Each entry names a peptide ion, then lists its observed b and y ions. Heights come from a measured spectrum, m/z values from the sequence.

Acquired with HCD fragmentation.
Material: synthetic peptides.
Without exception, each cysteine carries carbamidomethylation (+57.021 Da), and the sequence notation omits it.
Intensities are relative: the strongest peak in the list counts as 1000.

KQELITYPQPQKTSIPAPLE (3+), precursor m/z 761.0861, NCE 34
148.060 | 125 = y1
257.161 | 41 = b2
261.145 | 222 = y2
358.197 | 1000 = y3
386.203 | 37 = b3
429.234 | 77 = y4
499.287 | 74 = b4
526.287 | 196 = y5
551.301 | 29 = b9^2
612.372 | 149 = b5
713.419 | 109 = b6
778.428 | 31 = b13^2
821.944 | 53 = b14^2
876.483 | 255 = b7
878.486 | 92 = b15^2
948.527 | 39 = y17^2
962.531 | 44 = b17^2
1101.594 | 59 = b9
1180.657 | 59 = y11

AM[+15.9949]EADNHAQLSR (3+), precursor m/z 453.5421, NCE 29
175.119 | 79 = y1
219.080 | 150 = b2
262.151 | 65 = y2
348.122 | 31 = b3
356.198 | 76 = y6^2
375.235 | 92 = y3
393.148 | 34 = b7^2
413.220 | 179 = y7^2
470.733 | 187 = y8^2
503.294 | 192 = y4
506.252 | 400 = y9^2
570.773 | 1000 = y10^2
574.331 | 250 = y5
644.291 | 78 = y11^2
711.390 | 53 = y6

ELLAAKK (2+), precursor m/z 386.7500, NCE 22
147.113 | 167 = y1
243.134 | 329 = b2
265.687 | 285 = y5^2
275.208 | 110 = y2
322.229 | 89 = y6^2
346.245 | 323 = y3
356.218 | 48 = b3
417.282 | 794 = y4
498.292 | 15 = b5
530.366 | 1000 = y5
626.387 | 94 = b6
643.450 | 56 = y6

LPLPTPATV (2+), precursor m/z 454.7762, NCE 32
118.086 | 1000 = y1
211.144 | 821 = b2
219.134 | 742 = y2
324.228 | 253 = b3
387.224 | 159 = y4
522.329 | 551 = b5
690.419 | 505 = b7
791.466 | 122 = b8

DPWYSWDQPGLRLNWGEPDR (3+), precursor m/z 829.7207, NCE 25
175.119 | 59 = y1
213.087 | 56 = b2
399.166 | 330 = b3
562.230 | 121 = b4
571.789 | 42 = y9^2
649.262 | 125 = b5
705.368 | 211 = y12^2
769.397 | 225 = y13^2
826.911 | 226 = y14^2
835.341 | 36 = b6
919.950 | 220 = y15^2
950.368 | 39 = b7
957.950 | 55 = b15^2
963.466 | 1000 = y16^2
986.460 | 36 = b16^2
986.469 | 36 = y8
1044.998 | 618 = y17^2
1078.427 | 39 = b8
1138.038 | 152 = y18^2

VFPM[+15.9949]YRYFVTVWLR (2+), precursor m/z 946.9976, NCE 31
175.119 | 1000 = y1
247.144 | 133 = b2
288.203 | 86 = y2
474.282 | 216 = y3
620.353 | 103 = y9^2
660.826 | 88 = b10^2
674.398 | 165 = y5
701.885 | 304 = y10^2
773.467 | 94 = y6
823.929 | 289 = y12^2
920.535 | 165 = y7
1083.599 | 408 = y8
1320.645 | 119 = b10
1419.713 | 155 = b11
1718.876 | 113 = b13

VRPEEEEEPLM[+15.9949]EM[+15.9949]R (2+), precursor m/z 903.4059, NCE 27
175.119 | 291 = y1
256.177 | 914 = b2
322.154 | 646 = y2
451.197 | 83 = y3
482.272 | 395 = b4
611.315 | 405 = b5
740.357 | 372 = b6
775.821 | 380 = y12^2
808.369 | 702 = y6
853.872 | 106 = y13^2
869.400 | 659 = b7
937.412 | 271 = y7
998.443 | 1000 = b8
1066.454 | 147 = y8
1195.497 | 121 = y9
1208.579 | 182 = b10
1355.615 | 100 = b11
1484.657 | 400 = b12
1550.635 | 539 = y12
1631.693 | 186 = b13

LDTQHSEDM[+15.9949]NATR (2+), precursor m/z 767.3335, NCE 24
175.119 | 70 = y1
229.118 | 55 = b2
276.167 | 56 = y2
330.166 | 32 = b3
458.225 | 71 = b4
461.247 | 32 = y4
538.725 | 312 = y9^2
594.235 | 67 = b10^2
595.283 | 290 = b5
602.754 | 115 = y10^2
608.282 | 187 = y5
653.278 | 1000 = y11^2
682.315 | 124 = b6
710.792 | 133 = y12^2
723.309 | 139 = y6
811.358 | 68 = b7
852.352 | 137 = y7
926.385 | 177 = b8
939.384 | 517 = y8
1073.420 | 27 = b9
1076.443 | 360 = y9
1187.463 | 25 = b10
1204.501 | 18 = y10
1258.500 | 32 = b11
1359.548 | 22 = b12

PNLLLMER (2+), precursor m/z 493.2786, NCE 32
175.119 | 344 = y1
212.103 | 1000 = b2
304.162 | 91 = y2
325.187 | 545 = b3
435.202 | 376 = y3
438.271 | 92 = b4
548.286 | 888 = y4
661.370 | 699 = y5
774.454 | 668 = y6
888.497 | 697 = y7